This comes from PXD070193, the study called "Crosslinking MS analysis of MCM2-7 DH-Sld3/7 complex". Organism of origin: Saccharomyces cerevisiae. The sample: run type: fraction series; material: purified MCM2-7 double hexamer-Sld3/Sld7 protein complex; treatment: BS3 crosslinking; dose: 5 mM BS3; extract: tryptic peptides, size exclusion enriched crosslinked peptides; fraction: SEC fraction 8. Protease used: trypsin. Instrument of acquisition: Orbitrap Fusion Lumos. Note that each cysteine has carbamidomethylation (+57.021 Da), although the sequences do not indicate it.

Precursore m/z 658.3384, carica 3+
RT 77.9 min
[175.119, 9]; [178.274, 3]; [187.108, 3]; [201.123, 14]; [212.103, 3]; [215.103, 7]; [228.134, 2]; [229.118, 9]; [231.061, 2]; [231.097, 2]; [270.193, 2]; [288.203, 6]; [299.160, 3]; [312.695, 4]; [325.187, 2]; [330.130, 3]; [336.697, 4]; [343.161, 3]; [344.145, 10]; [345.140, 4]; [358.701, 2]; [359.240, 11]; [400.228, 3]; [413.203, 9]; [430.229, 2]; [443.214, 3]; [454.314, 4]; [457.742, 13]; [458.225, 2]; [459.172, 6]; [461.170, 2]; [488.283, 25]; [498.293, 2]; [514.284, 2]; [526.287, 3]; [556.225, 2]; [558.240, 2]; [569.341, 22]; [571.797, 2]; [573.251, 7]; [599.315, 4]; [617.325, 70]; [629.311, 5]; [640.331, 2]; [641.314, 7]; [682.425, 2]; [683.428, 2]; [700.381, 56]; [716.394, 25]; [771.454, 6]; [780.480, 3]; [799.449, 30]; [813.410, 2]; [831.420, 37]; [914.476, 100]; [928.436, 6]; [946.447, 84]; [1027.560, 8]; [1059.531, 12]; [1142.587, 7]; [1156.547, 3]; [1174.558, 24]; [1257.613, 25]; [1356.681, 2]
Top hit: LRLADMVDIDDVEEALR
ID confidence: high, 99%
Not ruled out: none
PTMs: none | Formula: C83H141N23O30S | Calculated mass: 1971.9935 Da | Mass error: -0.1 ppm | Source protein: DNA replication licensing factor MCM7 (MCM7, P38132) | Location: 702-718 | Neutral mass: 1971.993 Da | Residues the ladder does not order: L1-R2, L3-A4
Interpreted peaks: 914.476 = b8 | 946.447 = y8 | 617.325 = y5 | 700.381 = b6 | 831.420 = y7 | 799.449 = b7 | 716.394 = y6 | 488.283 = y4 | 1257.613 = b11 | 1174.558 = y10 | 569.341 = b5 | 201.123 = internal DI-28 | 457.742 = b8(2+) | 1059.531 = y9 | 359.240 = y3 | 344.145 = internal DID | 229.118 = internal DI | 175.119 = y1 | 1027.560 = b9 | 215.103 = internal VD | 1142.587 = b10 | 928.436 = y8-18 | 771.454 = a7 | 459.172 = internal DIDD | 288.203 = y2 | 629.311 = b11(2+) | 599.315 = y5-18 | 454.314 = b4 | 187.108 = internal VD-28 | 400.228 = b7(2+) | 1156.547 = y10-18 | 330.130 = internal DDV | 443.214 = internal VDID | 1356.681 = b12 | 514.284 = b9(2+) | 231.061 = internal DD | 813.410 = y7-18 | 270.193 = b2 | 358.701 = y6(2+) | 571.797 = b10(2+) | 461.170 = internal DMVD